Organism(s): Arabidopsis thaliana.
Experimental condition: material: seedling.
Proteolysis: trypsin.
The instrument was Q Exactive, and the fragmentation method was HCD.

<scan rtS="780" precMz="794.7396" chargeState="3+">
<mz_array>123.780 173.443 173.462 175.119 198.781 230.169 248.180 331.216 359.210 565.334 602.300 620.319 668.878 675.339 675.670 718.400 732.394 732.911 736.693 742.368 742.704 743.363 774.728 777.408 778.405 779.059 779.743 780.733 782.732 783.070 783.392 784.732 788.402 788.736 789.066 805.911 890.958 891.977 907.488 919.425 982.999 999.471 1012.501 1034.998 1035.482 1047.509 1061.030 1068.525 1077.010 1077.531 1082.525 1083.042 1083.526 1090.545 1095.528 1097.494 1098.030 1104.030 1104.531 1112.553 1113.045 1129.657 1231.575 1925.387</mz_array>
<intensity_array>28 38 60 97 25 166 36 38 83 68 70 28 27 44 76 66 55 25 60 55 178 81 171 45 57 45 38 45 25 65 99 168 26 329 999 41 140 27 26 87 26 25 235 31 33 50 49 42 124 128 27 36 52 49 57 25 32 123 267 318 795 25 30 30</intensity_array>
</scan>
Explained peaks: -
Suggested sequence: none found
Precursor neutral mass: 2381.197 Da